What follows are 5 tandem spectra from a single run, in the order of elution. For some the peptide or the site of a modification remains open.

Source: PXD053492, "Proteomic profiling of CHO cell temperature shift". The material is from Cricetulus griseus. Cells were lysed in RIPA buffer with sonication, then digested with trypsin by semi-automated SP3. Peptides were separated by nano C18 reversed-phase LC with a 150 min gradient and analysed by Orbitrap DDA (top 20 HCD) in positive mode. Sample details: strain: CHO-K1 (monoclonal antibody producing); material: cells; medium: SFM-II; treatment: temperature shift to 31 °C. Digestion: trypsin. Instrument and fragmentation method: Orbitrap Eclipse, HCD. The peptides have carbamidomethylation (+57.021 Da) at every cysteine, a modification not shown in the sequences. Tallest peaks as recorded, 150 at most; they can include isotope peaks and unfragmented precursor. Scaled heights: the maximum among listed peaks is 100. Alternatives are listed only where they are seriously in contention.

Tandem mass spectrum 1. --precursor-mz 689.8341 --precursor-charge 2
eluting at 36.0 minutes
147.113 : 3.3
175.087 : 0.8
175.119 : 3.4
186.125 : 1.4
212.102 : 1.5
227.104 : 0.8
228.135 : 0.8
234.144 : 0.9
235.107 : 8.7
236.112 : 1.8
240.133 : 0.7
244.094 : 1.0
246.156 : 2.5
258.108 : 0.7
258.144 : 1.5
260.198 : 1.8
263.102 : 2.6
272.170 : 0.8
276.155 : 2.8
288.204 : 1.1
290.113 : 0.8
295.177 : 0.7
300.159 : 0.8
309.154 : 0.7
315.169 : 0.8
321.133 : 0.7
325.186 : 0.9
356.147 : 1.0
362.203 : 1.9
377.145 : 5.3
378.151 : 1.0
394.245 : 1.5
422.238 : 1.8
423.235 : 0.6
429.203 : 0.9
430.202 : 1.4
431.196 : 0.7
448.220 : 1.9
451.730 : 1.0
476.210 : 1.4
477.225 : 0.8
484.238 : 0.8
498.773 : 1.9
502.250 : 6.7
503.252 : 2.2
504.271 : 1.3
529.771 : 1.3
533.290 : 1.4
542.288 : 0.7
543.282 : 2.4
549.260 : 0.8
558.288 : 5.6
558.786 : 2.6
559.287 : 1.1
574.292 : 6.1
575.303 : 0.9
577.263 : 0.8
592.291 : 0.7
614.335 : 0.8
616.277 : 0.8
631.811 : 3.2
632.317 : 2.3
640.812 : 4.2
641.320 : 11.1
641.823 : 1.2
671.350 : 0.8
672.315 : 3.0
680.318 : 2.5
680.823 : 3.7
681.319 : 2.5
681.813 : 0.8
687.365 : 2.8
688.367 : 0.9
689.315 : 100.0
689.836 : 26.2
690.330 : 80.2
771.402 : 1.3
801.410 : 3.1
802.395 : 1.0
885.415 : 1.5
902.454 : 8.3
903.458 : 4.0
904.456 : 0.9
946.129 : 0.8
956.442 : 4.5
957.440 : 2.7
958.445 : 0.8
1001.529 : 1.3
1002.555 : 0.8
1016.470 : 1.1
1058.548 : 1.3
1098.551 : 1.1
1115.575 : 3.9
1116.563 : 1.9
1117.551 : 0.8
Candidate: DFGGVTNGKPEEK via the M+1 peak
P(correct): 0.99
Alternative assignments: none close
What each peak is: 147.113 y1, 186.125 int(GK), 227.104 int(PE), 235.107 a2, 236.112 a2 13C, 258.144 y2-H2O, 263.102 b2, 276.155 y2, 356.147 int(PEE), 377.145 b4, 378.151 b4 13C, 430.202 b9-NH3(2+), 448.220 a5, 451.730 y8(2+), 476.210 b5, 484.238 y4-H2O, 502.250 y4, 503.252 y4 13C, 529.771 y10(2+), 558.288 y11(2+), 558.786 y11(2+) 13C, 559.287 y11(2+) 13C2, 577.263 b6, 616.277 b12(2+), 631.811 y12(2+), 632.317 y12(2+) 13C, 680.823 precursor-NH3(2+), 681.319 precursor-NH3(2+) 13C, 687.365 y6, 688.367 y6 13C, 801.410 y7, 902.454 y8, 903.458 y8 13C, 904.456 y8 13C2, 956.442 b10-NH3, 957.440 b10-NH3 13C, 958.445 b10-NH3 13C2, 1001.529 y9, 1058.548 y10, 1098.551 y11-NH3, 1115.575 y11

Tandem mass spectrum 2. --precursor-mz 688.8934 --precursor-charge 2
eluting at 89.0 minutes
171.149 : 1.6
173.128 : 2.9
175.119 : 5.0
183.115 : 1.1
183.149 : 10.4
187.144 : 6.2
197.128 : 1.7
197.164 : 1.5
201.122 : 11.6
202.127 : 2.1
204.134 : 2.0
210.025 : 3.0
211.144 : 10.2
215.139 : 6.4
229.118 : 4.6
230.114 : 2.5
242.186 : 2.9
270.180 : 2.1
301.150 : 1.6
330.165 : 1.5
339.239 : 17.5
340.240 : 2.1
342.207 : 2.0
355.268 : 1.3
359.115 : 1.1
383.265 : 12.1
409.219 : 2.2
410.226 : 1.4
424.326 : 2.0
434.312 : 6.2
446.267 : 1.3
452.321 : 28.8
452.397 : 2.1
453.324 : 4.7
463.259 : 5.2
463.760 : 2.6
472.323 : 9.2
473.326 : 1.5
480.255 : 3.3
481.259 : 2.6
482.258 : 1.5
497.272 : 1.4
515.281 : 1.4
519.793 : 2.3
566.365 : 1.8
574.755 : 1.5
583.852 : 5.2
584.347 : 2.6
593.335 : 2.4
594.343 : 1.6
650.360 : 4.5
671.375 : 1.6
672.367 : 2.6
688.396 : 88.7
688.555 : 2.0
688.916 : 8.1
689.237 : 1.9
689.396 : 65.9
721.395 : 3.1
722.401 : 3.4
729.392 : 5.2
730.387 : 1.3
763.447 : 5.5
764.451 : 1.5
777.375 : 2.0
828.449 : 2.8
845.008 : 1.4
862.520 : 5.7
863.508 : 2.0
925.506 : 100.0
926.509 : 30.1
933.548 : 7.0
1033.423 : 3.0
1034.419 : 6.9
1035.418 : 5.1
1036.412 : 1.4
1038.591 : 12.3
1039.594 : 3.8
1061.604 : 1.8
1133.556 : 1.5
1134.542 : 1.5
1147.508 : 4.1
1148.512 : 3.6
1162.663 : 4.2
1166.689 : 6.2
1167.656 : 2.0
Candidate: TITQAVIFLNTR
P(correct): 0.45
Alternative assignments: TITQAVIFINTR (0.45)
What each peak is for the leading candidate: 175.119 y1, 187.144 a2, 197.128 b2-H2O, 215.139 b2, 497.272 b5-H2O, 515.281 b5, 650.360 y5, 763.447 y6, 764.451 y6 13C, 862.520 y7, 933.548 y8, 1061.604 y9, 1162.663 y10

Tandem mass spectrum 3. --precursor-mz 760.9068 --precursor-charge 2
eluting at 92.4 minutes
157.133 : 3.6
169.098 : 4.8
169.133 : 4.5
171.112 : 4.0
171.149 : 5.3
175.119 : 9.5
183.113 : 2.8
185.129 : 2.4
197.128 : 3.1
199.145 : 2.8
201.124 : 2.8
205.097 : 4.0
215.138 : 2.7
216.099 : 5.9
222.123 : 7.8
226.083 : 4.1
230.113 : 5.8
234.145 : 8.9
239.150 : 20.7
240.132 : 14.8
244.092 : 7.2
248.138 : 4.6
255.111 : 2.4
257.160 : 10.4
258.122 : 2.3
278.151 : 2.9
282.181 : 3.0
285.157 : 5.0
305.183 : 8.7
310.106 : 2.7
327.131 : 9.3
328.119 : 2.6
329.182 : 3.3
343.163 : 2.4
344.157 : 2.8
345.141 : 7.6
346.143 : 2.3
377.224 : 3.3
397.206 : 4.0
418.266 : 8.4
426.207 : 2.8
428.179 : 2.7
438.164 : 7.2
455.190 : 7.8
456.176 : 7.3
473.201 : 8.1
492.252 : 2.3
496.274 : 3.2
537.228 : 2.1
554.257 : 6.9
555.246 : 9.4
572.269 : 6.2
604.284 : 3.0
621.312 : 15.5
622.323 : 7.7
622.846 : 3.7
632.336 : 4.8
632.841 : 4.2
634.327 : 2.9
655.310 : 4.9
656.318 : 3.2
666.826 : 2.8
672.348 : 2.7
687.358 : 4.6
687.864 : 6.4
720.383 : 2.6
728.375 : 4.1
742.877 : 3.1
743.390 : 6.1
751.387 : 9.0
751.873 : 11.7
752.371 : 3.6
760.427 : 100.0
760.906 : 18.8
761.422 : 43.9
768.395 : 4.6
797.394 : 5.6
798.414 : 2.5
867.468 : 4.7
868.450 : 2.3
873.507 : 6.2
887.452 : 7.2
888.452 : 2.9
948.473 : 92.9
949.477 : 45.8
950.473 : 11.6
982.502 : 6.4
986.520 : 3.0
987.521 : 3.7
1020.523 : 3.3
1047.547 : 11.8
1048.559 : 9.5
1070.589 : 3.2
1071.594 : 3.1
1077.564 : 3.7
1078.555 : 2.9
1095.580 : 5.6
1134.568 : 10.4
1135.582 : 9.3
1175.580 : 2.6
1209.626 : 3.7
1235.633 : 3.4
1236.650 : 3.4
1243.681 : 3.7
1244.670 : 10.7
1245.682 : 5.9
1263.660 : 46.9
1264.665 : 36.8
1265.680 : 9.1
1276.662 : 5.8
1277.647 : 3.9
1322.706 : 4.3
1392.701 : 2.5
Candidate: KQPALDVLYDVMK via the M+1 peak
P(correct): 0.90
Alternative assignments: none close
What each peak is: 239.150 b2-H2O, 240.132 b2-NH3, 257.160 b2, 278.151 y2, 282.181 int(PAL), 346.143 int(DVM), 377.224 y3, 397.206 int(PALD), 492.252 y4, 496.274 int(PALDV), 632.336 y11(2+), 632.841 y11(2+) 13C, 655.310 y5, 656.318 y5 13C, 687.358 b12(2+), 687.864 y12-NH3(2+), 768.395 y6, 867.468 y7, 982.502 y8, 1077.564 y9-H2O, 1095.580 y9, 1263.660 y11, 1264.665 y11 13C

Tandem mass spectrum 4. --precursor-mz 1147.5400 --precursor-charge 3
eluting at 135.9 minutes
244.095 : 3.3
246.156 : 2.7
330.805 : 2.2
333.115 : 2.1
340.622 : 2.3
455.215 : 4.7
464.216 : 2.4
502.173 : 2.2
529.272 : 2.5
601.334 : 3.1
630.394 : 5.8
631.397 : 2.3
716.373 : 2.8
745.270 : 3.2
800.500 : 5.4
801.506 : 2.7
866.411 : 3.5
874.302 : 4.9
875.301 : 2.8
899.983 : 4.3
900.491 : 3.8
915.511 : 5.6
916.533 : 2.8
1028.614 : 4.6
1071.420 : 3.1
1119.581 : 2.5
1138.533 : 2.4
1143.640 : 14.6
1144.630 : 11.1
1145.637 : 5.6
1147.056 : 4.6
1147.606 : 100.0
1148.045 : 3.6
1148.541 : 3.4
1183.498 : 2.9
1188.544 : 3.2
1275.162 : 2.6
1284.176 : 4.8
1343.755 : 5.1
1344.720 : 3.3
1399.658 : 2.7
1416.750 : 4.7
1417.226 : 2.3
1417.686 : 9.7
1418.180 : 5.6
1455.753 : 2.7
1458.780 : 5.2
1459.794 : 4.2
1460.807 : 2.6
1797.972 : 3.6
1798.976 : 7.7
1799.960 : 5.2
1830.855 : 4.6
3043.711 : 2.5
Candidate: NEEENEEPVLQSN[Deamidated]EPELDSIDLDAVSALLAR via the M+1 peak
P(correct): 0.60
Alternative assignments: NEEENEEPVLQ[Deamidated]SNEPELDSIDLDAVSALLAR via the M+1 peak (0.15); NEEENEEPVLQSNEPELDSIDLDAVSALLAR via the M+2 peak (0.15)
What each peak is for the leading candidate: 244.095 b2, 246.156 y2, 455.215 int(EEPV), 502.173 b4, 630.394 y6, 631.397 y6 13C, 745.270 b6, 800.500 y8, 801.506 y8 13C, 874.302 b7, 875.301 b7 13C, 915.511 y9, 1028.614 y10, 1143.640 y11, 1183.498 b10, 1275.162 y24-NH3(2+), 1343.755 y13, 1458.780 y14, 1459.794 y14 13C, 1460.807 y14 13C2, 1797.972 y17, 1798.976 y17 13C

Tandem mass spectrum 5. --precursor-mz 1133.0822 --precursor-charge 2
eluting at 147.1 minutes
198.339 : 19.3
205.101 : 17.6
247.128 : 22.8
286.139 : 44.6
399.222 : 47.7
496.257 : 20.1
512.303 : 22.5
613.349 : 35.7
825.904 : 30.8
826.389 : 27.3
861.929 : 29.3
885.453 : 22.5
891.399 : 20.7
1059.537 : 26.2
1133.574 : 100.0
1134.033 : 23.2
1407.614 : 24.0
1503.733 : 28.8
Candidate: DGLILTSQGPGTSFEFALAIVE
P(correct): 0.90
Alternative assignments: none close
What each peak is: 247.128 y2, 286.139 b3, 399.222 b4, 512.303 b5, 613.349 b6, 885.453 b9, 1503.733 b15